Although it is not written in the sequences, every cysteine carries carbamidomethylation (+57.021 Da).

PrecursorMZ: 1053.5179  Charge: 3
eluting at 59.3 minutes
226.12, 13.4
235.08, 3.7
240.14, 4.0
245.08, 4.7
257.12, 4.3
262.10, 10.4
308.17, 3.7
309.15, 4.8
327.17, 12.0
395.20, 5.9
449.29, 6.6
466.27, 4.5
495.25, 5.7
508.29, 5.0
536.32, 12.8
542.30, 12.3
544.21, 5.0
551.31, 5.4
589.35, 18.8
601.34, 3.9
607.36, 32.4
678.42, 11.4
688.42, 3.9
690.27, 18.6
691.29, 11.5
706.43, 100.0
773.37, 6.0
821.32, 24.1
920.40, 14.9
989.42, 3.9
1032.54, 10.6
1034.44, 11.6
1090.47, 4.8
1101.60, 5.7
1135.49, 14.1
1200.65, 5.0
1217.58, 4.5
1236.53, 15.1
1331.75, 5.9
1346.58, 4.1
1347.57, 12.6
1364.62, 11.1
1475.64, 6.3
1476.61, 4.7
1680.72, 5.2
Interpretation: VVIHSAVPQTSVLM[Oxidation]STQQTTNVMHAGYDQ
Assignment confidence: about even, 50%
Alternatives: VVIHSAVPQTSVIM[Oxidation]STQQTTNVMHAGYDQ - about even, 50%
Measured neutral mass: 3157.532 Da
Peaks accounted for (first sequence): int(PQ) 226.12 | int(M[Oxidation]S) 235.08 | y2-NH3 245.08 | int(QQ) 257.12 | y2 262.10 | int(PQT-H2O) 309.15 | int(PQT) 327.17 | int(HSAV) 395.20 | b4 449.29 | b9++ 466.27 | b10-NH3++ 508.29 | b5 536.32 | b11-H2O++ 551.31 | b6-H2O 589.35 | b12-NH3++ 601.34 | b6 607.36 | b7-H2O 688.42 | y6 690.27 | b7 706.43 | y7 821.32 | y8 920.40 | y9 1034.44 | b11-H2O 1101.60 | y10 1135.49 | b12-H2O 1200.65 | y11 1236.53 | b13 1331.75 | y12-H2O 1346.58 | y12-NH3 1347.57 | y13-NH3 1475.64 | y15 1680.72

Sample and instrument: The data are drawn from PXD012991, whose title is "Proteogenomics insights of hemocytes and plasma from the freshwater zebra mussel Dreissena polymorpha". The sample originates from Dreissena polymorpha. Proteins were digested with trypsin. Spectra were acquired on Q Exactive.